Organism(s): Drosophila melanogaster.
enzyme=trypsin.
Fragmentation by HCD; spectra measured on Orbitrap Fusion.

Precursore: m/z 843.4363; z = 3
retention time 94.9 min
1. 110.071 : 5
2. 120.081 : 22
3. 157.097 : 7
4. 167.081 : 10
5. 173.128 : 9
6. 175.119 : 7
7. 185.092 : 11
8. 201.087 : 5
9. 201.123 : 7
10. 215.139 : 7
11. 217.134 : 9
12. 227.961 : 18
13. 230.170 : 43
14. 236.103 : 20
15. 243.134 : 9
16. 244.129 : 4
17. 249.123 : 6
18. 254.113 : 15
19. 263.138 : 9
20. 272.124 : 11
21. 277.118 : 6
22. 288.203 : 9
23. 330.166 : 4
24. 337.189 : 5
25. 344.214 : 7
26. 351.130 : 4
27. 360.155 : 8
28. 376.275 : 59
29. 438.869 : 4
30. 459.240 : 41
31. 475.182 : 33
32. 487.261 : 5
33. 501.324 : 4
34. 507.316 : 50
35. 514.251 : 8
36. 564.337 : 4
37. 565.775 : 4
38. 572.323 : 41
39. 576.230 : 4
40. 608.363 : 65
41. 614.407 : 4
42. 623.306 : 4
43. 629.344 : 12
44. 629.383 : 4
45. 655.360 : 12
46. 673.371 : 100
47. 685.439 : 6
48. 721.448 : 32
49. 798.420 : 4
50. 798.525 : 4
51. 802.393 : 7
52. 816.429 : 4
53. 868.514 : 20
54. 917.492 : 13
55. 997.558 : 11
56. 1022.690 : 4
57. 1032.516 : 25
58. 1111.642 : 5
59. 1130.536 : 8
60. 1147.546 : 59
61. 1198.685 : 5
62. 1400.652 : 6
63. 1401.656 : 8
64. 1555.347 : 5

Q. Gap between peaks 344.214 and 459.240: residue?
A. Delta = 115.026; match: aspartate (D) (residue mass 115.027).

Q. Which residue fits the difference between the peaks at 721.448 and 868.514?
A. A residue mass of 147.068, that of phenylalanine (F), matches the observed gap of 147.066.

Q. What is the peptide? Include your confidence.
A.
* [TMT6plex]-NDITPFDDPSSLEFLTMK[TMT6plex], probability 0.99

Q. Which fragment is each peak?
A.
- 673.371: b4
- 608.363: y3
- 376.275: y1
- 1147.546: b8
- 507.316: y2
- 230.170: whole tag
- 459.240: b2
- 572.323: b3
- 475.182: internal-PFDD
- 721.448: y4
- 1032.516: b7
- 120.081: Imm-F
- 868.514: y5
- 254.113: internal-PSS-H2O
- 917.492: b6
- 655.360: b4-H2O
- 997.558: y6
- 185.092: internal-PS
- 272.124: internal-PSS
- 167.081: internal-PS-H2O
- 173.128: internal-SL-CO
- 243.134: internal-LE
- 514.251: internal-PSSLE
- 360.155: internal-PFD
- 1401.656: b11-H2O M+1
- 157.097: internal-PS-CO
- 215.139: internal-IT
- 344.214: b1
- 201.123: internal-SL
- 249.123: internal-EF-CO
- 1400.652: b11-H2O
- 277.118: internal-EF
- 330.166: internal-DIT

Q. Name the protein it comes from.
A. Ribosome production factor 2 homolog (Non3, Q9VEB3), residues 66 to 83; number of other genes with the same peptide: 1.

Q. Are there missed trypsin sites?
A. It has none.

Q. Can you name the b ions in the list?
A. b1, b2, b3, b4, b6, b7 and b8.